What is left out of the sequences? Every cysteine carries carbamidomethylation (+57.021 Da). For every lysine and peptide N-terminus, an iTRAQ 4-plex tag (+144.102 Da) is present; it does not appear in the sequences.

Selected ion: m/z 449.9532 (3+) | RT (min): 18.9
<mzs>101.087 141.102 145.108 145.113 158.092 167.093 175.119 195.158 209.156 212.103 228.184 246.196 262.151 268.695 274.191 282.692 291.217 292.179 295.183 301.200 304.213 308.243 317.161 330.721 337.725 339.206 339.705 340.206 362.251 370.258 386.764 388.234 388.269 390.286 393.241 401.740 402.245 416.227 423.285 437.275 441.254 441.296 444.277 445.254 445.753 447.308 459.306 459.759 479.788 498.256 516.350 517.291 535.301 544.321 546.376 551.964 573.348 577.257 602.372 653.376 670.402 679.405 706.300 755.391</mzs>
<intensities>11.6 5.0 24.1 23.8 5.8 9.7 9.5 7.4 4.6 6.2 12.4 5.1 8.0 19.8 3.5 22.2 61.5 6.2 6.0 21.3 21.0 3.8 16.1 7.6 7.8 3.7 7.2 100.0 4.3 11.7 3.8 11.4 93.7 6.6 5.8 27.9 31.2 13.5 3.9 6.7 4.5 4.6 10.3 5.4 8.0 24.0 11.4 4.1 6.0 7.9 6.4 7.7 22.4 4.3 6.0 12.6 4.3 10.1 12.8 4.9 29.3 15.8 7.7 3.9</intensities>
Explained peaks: y1 (291.217); b5²⁺ (401.740); y3 (447.308); b2 (317.161); prec-NH3³⁺ (444.277); y2 (390.286); y7²⁺ (516.350); b7²⁺ (479.788); b3²⁺ (295.183); y4 (546.376); y1-NH3 (274.191)
Interpretation: GN[+0.9840]KVNVGVK - 0.90
Modified residues: deamidation on N2; Monoisotopic mass: 1346.8247 Da; Backbone bonds with an ion: 6 of 8; Residues whose order the peaks leave open: G1-N2, V4-N5

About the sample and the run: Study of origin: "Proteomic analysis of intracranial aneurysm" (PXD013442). Organism of origin: Homo sapiens. Recorded for this sample: material: brain vessel tissue; groups in itraq mix: control and three intracranial aneurysm subgroups (pooled). Proteolysis was carried out with trypsin. MS instrument: LTQ Orbitrap | fragmentation: HCD.